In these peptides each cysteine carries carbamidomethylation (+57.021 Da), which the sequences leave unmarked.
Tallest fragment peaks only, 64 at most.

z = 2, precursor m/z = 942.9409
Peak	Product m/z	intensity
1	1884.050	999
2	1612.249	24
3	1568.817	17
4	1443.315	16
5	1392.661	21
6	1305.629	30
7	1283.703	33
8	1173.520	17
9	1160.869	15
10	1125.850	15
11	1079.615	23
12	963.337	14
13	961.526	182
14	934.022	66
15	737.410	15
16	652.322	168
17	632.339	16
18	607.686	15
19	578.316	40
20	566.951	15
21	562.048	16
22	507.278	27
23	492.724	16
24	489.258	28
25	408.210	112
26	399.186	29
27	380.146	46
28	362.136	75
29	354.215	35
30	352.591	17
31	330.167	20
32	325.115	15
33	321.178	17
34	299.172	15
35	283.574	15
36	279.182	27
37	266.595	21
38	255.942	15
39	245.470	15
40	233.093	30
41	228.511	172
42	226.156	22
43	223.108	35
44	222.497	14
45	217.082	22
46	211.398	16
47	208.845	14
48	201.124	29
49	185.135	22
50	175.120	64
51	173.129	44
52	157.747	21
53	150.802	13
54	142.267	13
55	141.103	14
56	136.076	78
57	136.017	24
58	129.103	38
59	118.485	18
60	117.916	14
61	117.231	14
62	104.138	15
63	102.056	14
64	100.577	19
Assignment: YSELSGGDDPLVYWQR (0.90)
Mods: none; Chemical formula: C85H121N21O28; Calculated mass: 1883.8690 Da; Mass error: -0.9 ppm; Intensity explained: 26%; Backbone bonds with an ion: 7 of 15; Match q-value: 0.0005; From protein: Zinc finger BED domain-containing protein 6 (Zbed6, D2EAC2)
Identified fragments:
961.526 y7
652.322 y4
136.076 immonium Y
362.136 b3-H2O
175.120 y1
380.146 b3
223.108 a2
233.093 b2-H2O
1305.629 y11
489.258 y3
1392.661 y12
330.167 internal SEL
102.056 immonium E

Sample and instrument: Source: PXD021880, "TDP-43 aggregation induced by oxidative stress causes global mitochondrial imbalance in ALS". Source species: Mus musculus. Protein cleavage by trypsin. The mass spectrometer was Q Exactive HF. Fragments with a clear isotope pattern were recalculated as singly charged ions.